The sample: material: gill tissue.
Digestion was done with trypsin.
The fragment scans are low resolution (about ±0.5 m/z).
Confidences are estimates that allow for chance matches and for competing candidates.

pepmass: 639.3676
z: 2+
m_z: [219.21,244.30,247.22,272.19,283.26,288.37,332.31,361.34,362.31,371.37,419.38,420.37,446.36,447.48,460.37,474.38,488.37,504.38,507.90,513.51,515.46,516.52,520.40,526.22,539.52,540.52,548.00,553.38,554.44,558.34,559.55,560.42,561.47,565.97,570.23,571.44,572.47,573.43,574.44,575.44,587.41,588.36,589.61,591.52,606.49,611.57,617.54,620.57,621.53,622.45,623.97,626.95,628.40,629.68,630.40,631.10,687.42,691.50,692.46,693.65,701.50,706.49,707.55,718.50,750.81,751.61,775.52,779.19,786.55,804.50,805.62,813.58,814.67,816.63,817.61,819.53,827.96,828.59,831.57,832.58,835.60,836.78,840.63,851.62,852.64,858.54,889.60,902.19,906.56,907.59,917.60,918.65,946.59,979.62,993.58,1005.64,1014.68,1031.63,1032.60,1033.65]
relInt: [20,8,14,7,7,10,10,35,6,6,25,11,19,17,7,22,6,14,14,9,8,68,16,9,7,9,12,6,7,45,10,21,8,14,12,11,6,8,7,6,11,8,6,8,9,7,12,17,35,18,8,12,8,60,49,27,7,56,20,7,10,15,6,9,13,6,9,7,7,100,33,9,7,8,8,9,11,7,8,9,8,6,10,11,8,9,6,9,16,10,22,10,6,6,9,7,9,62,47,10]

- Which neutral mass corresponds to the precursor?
  1276.721 Da [(m/z − 1.00728) × 2].

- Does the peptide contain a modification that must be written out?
  No, nothing to report.

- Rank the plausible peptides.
  FVNILMLDGKK [secure]

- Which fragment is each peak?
  332.31: y3
560.42: y5
691.50: y6
804.50: y7
917.60: y8
1031.63: y9
516.52: y9++
565.97: y10++
247.22: b2
361.34: b3
474.38: b4
587.41: b5
718.50: b6
831.57: b7
946.59: b8
786.55: y7-H2O
1014.68: y9-NH3
813.58: b7-H2O
219.21: a2
446.36: a4
630.40: precursor-H2O++
362.31: b3 M+1
561.47: y5 M+1
692.46: y6 M+1
805.62: y7 M+1
918.65: y8 M+1
1032.60: y9 M+1

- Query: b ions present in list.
  b2, b3, b4, b5, b6, b7 and b8.

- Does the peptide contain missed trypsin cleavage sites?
  1 missed, following K10.

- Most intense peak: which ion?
  m/z 804.50 is labelled y7, which refers to the last 7 residues (LMLDGKK), charge 1+.